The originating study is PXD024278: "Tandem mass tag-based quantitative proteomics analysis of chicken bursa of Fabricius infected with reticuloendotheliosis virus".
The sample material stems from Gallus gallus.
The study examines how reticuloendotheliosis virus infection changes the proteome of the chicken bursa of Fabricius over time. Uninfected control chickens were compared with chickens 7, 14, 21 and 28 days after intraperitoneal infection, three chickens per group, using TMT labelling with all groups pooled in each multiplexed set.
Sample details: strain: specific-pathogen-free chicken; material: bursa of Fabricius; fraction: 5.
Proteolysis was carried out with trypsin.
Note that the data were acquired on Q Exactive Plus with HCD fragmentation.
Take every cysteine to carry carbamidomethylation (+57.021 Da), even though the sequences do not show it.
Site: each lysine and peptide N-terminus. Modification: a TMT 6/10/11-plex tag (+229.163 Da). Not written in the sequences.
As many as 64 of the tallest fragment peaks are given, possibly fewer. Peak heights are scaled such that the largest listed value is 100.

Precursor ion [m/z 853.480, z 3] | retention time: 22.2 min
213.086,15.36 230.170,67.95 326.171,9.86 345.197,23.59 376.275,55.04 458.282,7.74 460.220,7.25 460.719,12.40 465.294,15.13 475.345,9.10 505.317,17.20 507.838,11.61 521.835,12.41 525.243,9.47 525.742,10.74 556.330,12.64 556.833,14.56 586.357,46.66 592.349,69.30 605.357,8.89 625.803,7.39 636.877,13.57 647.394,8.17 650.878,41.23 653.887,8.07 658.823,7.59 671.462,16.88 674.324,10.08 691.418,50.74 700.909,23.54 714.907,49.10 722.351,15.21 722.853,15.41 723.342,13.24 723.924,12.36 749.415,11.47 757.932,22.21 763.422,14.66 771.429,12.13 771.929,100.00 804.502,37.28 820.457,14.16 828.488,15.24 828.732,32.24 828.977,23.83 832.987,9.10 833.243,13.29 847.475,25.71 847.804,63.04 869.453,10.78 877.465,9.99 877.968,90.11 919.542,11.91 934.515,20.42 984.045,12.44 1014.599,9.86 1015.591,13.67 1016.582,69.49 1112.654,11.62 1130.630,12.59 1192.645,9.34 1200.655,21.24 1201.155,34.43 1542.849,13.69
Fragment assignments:
* 771.929 = b(9)++
* 877.968 = b(11)++
* 1016.582 = y(7)+
* 592.349 = y(3)+
* 230.170 = intact tag
* 847.804 = parent-NH3+++
* 376.275 = y(1)+
* 691.418 = y(4)+
* 714.907 = b(8)++
* 586.357 = b(6)++
* 650.878 = b(7)++
* 804.502 = y(5)+
* 847.475 = parent-H2O+++
* 345.197 = b(1)+
* 934.515 = b(12)++
* 505.317 = y(2)+
* 213.086 = int. PD
* 465.294 = b(4)++
* 763.422 = b(9)-NH3++
* 820.457 = b(10)++
* 1542.849 = b(9)+
* 1130.630 = y(8)+
* 984.045 = b(13)++
* 521.835 = b(5)++
* 869.453 = b(11)-NH3++
* 326.171 = int. PDI
* 458.282 = b(2)+
Possible sequences:
1. DINKLEEQNPDIVSEK	99%
Modifications: only the fixed ones
Calculated monoisotopic mass: 2557.4208 Da
Matched intensity: 65%
Order not shown by the fragments: N3-K4